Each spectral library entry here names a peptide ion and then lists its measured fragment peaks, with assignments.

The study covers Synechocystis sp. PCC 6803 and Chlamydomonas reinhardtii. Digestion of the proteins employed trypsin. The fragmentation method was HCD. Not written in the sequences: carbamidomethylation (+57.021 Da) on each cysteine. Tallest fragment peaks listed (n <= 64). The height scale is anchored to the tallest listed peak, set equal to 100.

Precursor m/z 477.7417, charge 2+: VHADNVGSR
128.213 ... 2
164.117 ... 4
166.061 ... 29
175.118 ... 5 <y1>
178.624 ... 2
181.109 ... 4 <int(HA-CO)>
209.103 ... 8 <int(HA)>
209.139 ... 15 <a2>
220.108 ... 18
226.265 ... 8
226.281 ... 16
237.135 ... 34 <b2>
284.134 ... 2
289.652 ... 2
302.146 ... 2 <y3-NH3>
308.172 ... 6 <b3>
319.172 ... 3 <y3>
401.216 ... 2 <y4-NH3>
419.202 ... 3 <y8-H2O^2>
428.206 ... 57 <y8^2>
460.221 ... 4
532.282 ... 19 <y5>
647.309 ... 22 <y6>
700.338 ... 3 <y7-H2O>
701.321 ... 3 <y7-NH3>
718.346 ... 100 <y7>
728.325 ... 2
855.406 ... 4 <y8>
Reliability: confident, 99%

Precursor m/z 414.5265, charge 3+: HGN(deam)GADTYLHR
120.081 ... 17
129.102 ... 35
136.075 ... 95 <immonium Y>
138.860 ... 10
147.112 ... 24
175.119 ... 50 <y1>
195.088 ... 20 <b2>
206.052 ... 10
212.066 ... 14
213.135 ... 17 <y3^2>
226.269 ... 100
226.285 ... 40
229.093 ... 11
237.123 ... 12
251.150 ... 12 <int(LH)>
260.196 ... 16
294.180 ... 11
298.362 ... 11
312.176 ... 62 <y2>
341.184 ... 14
367.134 ... 14 <b4>
374.236 ... 10
410.177 ... 14 <a5>
422.162 ... 11
425.260 ... 87 <y3>
438.171 ... 23 <b5>
487.325 ... 15
535.188 ... 12 <b6-H2O>
553.197 ... 34 <b6>
553.853 ... 11
588.323 ... 37 <y4>
601.366 ... 14
636.233 ... 17 <b7-H2O>
654.247 ... 33 <b7>
715.407 ... 13
725.391 ... 40
1160.720 ... 9
Reliability: fairly confident, 95%